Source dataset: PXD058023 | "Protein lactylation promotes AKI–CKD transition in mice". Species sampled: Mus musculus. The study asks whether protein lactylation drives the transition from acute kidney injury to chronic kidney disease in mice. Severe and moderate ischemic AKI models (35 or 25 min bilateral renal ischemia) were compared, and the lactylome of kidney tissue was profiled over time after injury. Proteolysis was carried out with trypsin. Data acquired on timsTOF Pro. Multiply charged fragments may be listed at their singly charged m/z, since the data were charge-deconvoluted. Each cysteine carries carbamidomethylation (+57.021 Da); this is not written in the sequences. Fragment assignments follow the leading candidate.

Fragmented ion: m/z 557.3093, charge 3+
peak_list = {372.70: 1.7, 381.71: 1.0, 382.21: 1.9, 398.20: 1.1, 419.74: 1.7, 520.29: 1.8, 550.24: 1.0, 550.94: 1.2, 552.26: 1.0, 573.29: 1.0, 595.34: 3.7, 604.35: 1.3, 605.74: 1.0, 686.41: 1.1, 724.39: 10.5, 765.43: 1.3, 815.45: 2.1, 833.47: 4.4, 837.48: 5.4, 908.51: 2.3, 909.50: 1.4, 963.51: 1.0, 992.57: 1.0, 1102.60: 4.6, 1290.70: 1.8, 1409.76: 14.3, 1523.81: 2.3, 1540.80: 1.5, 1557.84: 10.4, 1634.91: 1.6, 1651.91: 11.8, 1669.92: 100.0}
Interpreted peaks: 595.34 -> y(4); 724.39 -> y(5) +E; 837.48 -> y(6) +L; 908.51 -> y(7) +A; 1409.76 -> y(12); 604.35 -> b(5); 381.71 -> b(7) 2+ +GT; 833.47 -> b(8) +A; 1523.81 -> b(13); 372.70 -> b(7)-H2O 2+; 815.45 -> b(8)-H2O; 1669.92 -> prec
Leading candidate: IFKSQGTALEK(hib)YAK, fairly high, 85%
Mods: hydroxyisobutyrylation on K11 | Calculated monoisotopic mass: 1668.9087 Da | Precursor error: -1.6 ppm | Explained intensity: 75% | Bonds covered: 7 of 13 | Protein: Malate dehydrogenase, cytoplasmic (Mdh1, P14152) | Protein positions: 108-121 | Taxon: Mus musculus | Neutral mass: 1668.906 Da